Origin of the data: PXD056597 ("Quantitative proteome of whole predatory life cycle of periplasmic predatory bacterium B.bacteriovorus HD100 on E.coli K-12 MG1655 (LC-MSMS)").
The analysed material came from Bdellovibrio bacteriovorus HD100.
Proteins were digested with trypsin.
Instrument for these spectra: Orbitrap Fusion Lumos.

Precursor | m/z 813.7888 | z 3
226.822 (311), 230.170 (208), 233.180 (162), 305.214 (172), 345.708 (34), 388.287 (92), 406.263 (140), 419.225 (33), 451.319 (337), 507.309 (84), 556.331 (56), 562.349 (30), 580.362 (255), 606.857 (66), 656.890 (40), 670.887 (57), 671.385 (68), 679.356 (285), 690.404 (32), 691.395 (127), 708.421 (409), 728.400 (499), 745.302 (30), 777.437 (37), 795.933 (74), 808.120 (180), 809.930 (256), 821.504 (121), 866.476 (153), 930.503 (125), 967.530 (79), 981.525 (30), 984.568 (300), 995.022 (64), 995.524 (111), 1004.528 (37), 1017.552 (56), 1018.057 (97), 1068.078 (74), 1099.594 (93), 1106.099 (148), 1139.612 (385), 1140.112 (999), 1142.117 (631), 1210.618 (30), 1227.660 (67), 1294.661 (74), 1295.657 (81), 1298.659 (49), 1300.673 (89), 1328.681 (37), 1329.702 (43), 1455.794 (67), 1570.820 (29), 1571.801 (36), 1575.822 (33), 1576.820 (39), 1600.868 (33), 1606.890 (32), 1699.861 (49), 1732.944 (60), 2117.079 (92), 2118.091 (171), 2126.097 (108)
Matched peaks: 451.319 = y1 | 580.362 = y2 | 708.421 = y3 | 821.504 = y4 | 984.568 = y5 | 1099.594 = y6 | 1227.660 = y7 | 1017.552 = y12^2 | 406.263 = b1 | 507.309 = b2 | 679.356 = b4 | 556.331 = b5^2 | 606.857 = b6^2 | 670.887 = b7^2 | 1455.794 = b8 | 728.400 = b8^2 | 809.930 = b9^2 | 866.476 = b10^2 | 930.503 = b11^2 | 995.022 = b12^2 | 562.349 = y2-H2O | 690.404 = y3-H2O | 691.395 = y3-NH3 | 345.708 = y3-H2O^2 | 1210.618 = y7-NH3 | 808.120 = p-NH3^3 | 777.437 = internal DK(tmtpro)TQ | 305.214 = intact tag | 671.385 = b7^2 13C | 995.524 = b12^2 13C | 1018.057 = y12^2 13C
Proposed peptide: (tmtpro)-TTGDK(tmtpro)TQDYIQEK(tmtpro)
P(correct): 99%
Could also be: none found
Modifications: a TMTpro tag on the N-terminus, a TMTpro tag on K5 and a TMTpro tag on K13 | Calculated mass: 2438.3475 Da | Mass error: -1.2 ppm | Backbone bonds with an ion: 11 of 12 | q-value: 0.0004 | Species: Bdellovibrio bacteriovorus | Order taken from the database: G3-D4